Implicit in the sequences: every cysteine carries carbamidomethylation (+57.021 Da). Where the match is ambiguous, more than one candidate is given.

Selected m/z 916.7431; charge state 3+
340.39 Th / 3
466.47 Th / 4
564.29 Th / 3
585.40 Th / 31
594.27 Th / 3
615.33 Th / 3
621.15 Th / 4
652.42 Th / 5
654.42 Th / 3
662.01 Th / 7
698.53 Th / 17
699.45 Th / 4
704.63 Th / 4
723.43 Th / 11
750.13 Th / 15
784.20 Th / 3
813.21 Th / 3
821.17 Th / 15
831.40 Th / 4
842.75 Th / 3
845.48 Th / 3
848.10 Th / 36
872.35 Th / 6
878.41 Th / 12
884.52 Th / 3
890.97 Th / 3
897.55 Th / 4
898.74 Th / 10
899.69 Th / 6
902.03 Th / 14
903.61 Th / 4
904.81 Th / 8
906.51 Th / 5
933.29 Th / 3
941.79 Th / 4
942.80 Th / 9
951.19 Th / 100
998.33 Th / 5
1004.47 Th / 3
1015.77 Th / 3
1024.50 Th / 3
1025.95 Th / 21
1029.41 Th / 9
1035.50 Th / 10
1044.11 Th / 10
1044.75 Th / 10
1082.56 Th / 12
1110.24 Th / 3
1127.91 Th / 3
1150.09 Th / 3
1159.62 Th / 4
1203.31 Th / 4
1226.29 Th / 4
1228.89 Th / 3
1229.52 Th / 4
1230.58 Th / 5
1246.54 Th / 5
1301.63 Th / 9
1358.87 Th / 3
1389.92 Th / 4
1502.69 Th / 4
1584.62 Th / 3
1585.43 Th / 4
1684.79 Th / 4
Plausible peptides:
1. AT[Phospho]T[Phospho]EVGEAPATTTEAETTELPEIVK - probable
Modified residues: phosphorylation on T2 and phosphorylation on T3
Chemical formula: C110H184N26O51P2
Calculated mass: 2747.2079 Da
Mass error: -0.2 ppm
Intensity explained: 55%
Bond coverage: 8 of 24
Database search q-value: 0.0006
Neutral mass: 2747.207 Da
Residues whose order the peaks leave open: A1-V5, G6-E7, A8-A10, T11-E14, A15-E16, T17-E19, P21-V24
Matched peaks: 585.40 -> y5 | 1029.41 -> y9 | 1229.52 -> y11 | 615.33 -> y11^2 | 831.40 -> y15^2 | 951.19 -> y18^2 | 1044.11 -> y20^2 | 662.01 -> b5 | 848.10 -> b7 | 1025.95 -> b19^2 | 1082.56 -> b20^2 | 1301.63 -> b24^2 | 621.15 -> b6-H3PO4 | 750.13 -> b7-H3PO4 | 821.17 -> b8-H3PO4 | 1035.50 -> y20-NH3^2 or y20-H2O^2

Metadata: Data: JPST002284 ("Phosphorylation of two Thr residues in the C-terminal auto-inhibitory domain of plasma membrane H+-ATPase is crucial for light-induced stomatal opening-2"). This sample is of Arabidopsis thaliana origin. Guard cell protoplasts, TCA precipitation, urea lysis, reduction/alkylation, Lys-C/trypsin digestion, HAMMOC titania phosphopeptide enrichment, nanoLC C18 (80 min gradient), LTQ-Orbitrap DDA. Sample conditions: material: guard cell protoplasts; extract: phosphopeptide enrichment (HAMMOC titania). Proteins were cut into peptides with trypsin. These spectra were measured on LTQ Orbitrap. Fragment masses are of low resolution, good to about 0.5 m/z.